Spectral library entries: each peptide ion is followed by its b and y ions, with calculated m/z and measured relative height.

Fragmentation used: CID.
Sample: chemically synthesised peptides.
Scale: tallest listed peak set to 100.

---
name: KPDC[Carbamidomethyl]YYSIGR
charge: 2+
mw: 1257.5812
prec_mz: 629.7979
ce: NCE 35
mzs: [226.155,232.140,341.182,345.224,432.257,501.213,565.750,595.320,664.276,758.383,827.339,914.371,918.414,1027.455,1033.441,1084.477,1130.494]
intensities: [19,4,17,4,17,2,96,25,6,25,8,4,100,8,88,4,98]
annotation: ["b2","y2","b3","y3","y4","b4","y9 2+","y5","b5","y6","b6","b7","y7","b8","y8","b9","y9"]

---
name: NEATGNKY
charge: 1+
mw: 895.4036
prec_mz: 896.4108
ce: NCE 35
mzs: [310.176,315.130,416.178,424.219,473.199,481.241,582.288,587.242,653.325,715.337,782.368]
intensities: [8,10,16,11,7,25,56,28,100,55,18]
annotation: ["y2","b3","b4","y3","b5","y4","y5","b6","y6","b7","y7"]

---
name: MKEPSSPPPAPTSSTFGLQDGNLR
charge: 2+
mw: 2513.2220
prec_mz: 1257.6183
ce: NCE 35
mzs: [459.267,573.270,574.294,660.302,702.353,746.873,757.355,815.437,830.918,854.408,872.458,879.444,927.971,971.487,1019.527,1022.498,1063.529,1119.550,1120.575,1128.051,1170.562,1192.098,1207.607,1220.598,1294.639,1307.630,1394.662,1395.686,1492.739,1495.710,1563.776,1642.778,1660.829,1757.882,1812.884,1854.934,1940.942,1941.966]
intensities: [22,2,3,11,5,4,2,2,5,1,9,29,100,11,6,10,39,1,5,4,1,1,5,2,6,2,2,3,37,2,5,3,13,20,2,45,2,4]
annotation: ["y4","b5","y5","b6","y6","y14 2+","b7","y7","y16 2+","b8","y8","y17 2+","y18 2+","y19 2+","y9","b10","y21 2+","b11","y10","y22 2+","b23 2+","y23 2+","y11","b12","y12","b13","b14","y13","y14","b15","y15","b16","y16","y17","b18","y18","b19","y19"]

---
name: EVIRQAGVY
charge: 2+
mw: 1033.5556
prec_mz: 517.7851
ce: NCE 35
mzs: [182.081,229.118,281.150,338.171,342.202,377.714,403.730,409.208,427.248,498.303,537.267,626.362,693.368,697.399,754.421,806.452,853.489]
intensities: [80,5,8,15,4,8,2,5,77,3,2,5,15,20,16,14,100]
annotation: ["y1","b2","y2","y3","b3","b7 2+","y7 2+","y4","b8 2+","b4","y5","b5","y6","b6","b7","y7","b8"]

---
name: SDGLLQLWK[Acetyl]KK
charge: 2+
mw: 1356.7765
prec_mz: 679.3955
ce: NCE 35
mzs: [203.066,260.088,275.208,373.172,436.771,445.313,486.256,493.313,549.855,578.366,614.314,631.393,635.880,727.398,744.477,872.535,913.478,985.619,1083.583,1155.725,1211.678]
intensities: [1,7,3,8,1,12,5,11,3,100,4,32,3,5,25,32,4,26,8,1,3]
annotation: ["b2","b3","y2","b4","y6 2+","y3","b5","y7 2+","y8 2+","y9 2+","b6","y4","y10 2+","b7","y5","y6","b8","y7","b9","y9","b10"]

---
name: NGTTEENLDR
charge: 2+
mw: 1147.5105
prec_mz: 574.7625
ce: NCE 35
mzs: [172.072,175.119,273.119,290.146,323.661,403.230,438.707,489.230,503.210,517.273,517.741,646.315,775.358,859.379,876.406,974.406,977.453]
intensities: [1,3,4,5,3,3,2,2,2,15,100,14,13,2,25,2,4]
annotation: ["b2","y1","b3","y2","y5 2+","y3","y7 2+","y8 2+","b5","y4","y9 2+","y5","y6","b8","y7","b9","y8"]

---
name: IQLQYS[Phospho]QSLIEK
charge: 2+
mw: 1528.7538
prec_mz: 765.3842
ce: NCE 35
mzs: [242.150,276.155,355.234,359.211,389.239,483.293,502.324,588.271,589.356,644.813,646.356,708.842,884.412,941.413,1028.445,1047.476,1141.529,1175.534,1254.613,1288.618,1383.656]
intensities: [52,21,33,4,44,29,22,7,26,58,31,26,48,2,2,52,12,2,15,100,8]
annotation: ["b2","y2","b3","y6 2+","y3","b4","y4","y9 2+","y5","y10 2+","b5","y11 2+","y7","b7","b8","y8","b9","y9","b10","y10","b11"]